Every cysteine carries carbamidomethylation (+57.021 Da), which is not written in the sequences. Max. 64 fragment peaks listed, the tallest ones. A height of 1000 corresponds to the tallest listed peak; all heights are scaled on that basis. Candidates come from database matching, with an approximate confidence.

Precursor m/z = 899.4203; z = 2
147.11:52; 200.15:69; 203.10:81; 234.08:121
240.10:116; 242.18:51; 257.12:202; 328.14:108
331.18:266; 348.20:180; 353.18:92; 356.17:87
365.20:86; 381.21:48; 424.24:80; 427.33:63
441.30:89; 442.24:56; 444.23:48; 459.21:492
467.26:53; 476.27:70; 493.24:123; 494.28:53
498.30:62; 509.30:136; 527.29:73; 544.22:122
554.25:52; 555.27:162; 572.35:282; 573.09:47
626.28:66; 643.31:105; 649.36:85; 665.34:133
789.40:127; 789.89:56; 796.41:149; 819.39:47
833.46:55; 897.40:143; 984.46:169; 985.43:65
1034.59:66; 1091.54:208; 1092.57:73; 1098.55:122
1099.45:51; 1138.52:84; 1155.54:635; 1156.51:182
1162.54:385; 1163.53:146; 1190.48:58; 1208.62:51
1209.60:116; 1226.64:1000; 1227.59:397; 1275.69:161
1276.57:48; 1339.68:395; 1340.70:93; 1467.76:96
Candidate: MAQQIAGNSTM[Oxidation]GVQMSK (confidence 0.70); MAQQIAGNSTMGVQM[Oxidation]SK (confidence 0.25)
Too few site-determining ions to place the modification firmly.
Protein match: Enoyl-CoA hydratase/isomerase (Nmar_1308, A9A2G5)
Protein positions: 193-209
Species: Nitrosopumilus maritimus
Precursor neutral mass: 1796.826 Da
Peak annotations for the leading candidate: y1 (147.11) | b2 (203.10) | y2 (234.08) | b3 (331.18) | y3-NH3 (348.20) | y3 (365.20) | b4-H2O (441.30) | b4 (459.21) | y4-NH3 (476.27) | y4 (493.24) | y4 13C (494.28) | a5 (544.22) | b5-H2O (554.25) | b5-NH3 (555.27) | b5 (572.35) | b6-NH3 (626.28) | b6 (643.31) | y6 (649.36) | y15-H2O 2+ (789.40) | y7 (796.41) | y8 (897.40) | y9 (984.46) | y10 (1098.55) | y10 13C (1099.45) | y11-NH3 (1138.52) | y11 (1155.54) | y11 13C (1156.51) | y12-H2O (1208.62) | y12-NH3 (1209.60) | y12 (1226.64) | y12 13C (1227.59) | y13 (1339.68) | y13 13C (1340.70) | y14 (1467.76)

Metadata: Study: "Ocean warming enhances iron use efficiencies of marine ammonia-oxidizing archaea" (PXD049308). Sample organism: Nitrosopumilus maritimus SCM1. Recorded for this sample: strain: SCM1; material: whole cells; medium: trace metal clean medium with 1 mM ammonia. Enzymatic digestion was performed using trypsin. Tandem mass spectra were obtained on Orbitrap Fusion. The fragment scans are low resolution (about ±0.5 m/z).